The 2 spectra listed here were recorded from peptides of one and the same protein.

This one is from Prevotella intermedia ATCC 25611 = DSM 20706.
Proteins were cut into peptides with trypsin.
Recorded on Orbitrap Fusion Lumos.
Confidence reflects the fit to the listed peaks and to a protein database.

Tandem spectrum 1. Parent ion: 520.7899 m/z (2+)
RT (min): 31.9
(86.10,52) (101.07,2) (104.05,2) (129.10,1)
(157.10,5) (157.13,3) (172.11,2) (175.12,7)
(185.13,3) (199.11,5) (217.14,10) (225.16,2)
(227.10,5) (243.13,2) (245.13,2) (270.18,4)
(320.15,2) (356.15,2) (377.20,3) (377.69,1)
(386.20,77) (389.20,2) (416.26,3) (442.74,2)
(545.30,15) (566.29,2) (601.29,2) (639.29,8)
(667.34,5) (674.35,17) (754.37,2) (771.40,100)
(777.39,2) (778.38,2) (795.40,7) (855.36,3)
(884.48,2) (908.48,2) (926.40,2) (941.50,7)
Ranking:
1. VGIPEEQLR, 0.99
Interpreted peaks:
m/z 86.10: immonium L/I
m/z 101.07: immonium Q
m/z 129.10: a2
m/z 157.10: b2
m/z 175.12: y1
m/z 199.11: int(PE-28)
m/z 227.10: int(PE)
m/z 270.18: b3
m/z 356.15: int(PEE)
m/z 377.20: y6-18(2+)
m/z 386.20: y6(2+)
m/z 416.26: y3
m/z 442.74: y7(2+)
m/z 545.30: y4
m/z 674.35: y5
m/z 754.37: y6-17
m/z 771.40: y6
m/z 884.48: y7
m/z 941.50: y8

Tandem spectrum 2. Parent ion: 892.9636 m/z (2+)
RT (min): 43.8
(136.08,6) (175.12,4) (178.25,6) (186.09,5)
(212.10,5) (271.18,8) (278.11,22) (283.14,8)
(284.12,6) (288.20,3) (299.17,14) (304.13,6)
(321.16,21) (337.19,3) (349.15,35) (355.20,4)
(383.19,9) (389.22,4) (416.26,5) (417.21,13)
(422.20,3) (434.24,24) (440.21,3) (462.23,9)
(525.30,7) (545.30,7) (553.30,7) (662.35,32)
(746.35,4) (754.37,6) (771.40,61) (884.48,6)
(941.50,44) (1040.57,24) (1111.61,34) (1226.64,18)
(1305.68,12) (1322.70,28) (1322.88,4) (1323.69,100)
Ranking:
1. YGGALPN[Deamidated]AVGIPEEQLR, 0.99
Interpreted peaks:
m/z 136.08: immonium Y
m/z 175.12: y1
m/z 186.09: int(GGA)
m/z 271.18: y2-17
m/z 278.11: b3
m/z 284.12: int(PN[Deamidated]A)
m/z 288.20: y2
m/z 299.17: int(GGAL)
m/z 321.16: a4
m/z 349.15: b4
m/z 383.19: int(PN[Deamidated]AV)
m/z 416.26: y3
m/z 434.24: a5
m/z 440.21: int(PN[Deamidated]AVG)
m/z 462.23: b5
m/z 545.30: y4
m/z 553.30: int(PN[Deamidated]AVGI)
m/z 662.35: y12(2+)
m/z 754.37: y6-17
m/z 771.40: y6
m/z 884.48: y7
m/z 941.50: y8
m/z 1040.57: y9
m/z 1111.61: y10
m/z 1226.64: y11
m/z 1305.68: y12-18
m/z 1323.69: y12

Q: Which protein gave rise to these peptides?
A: Fructose-1,6-bisphosphate aldolase, class II (fba, A0A2A6ECV4).

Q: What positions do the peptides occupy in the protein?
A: YGGALPNAVGIPEEQLR (251-267), VGIPEEQLR (259-267).

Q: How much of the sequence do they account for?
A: Sequence coverage is 5% (17 of 337 residues).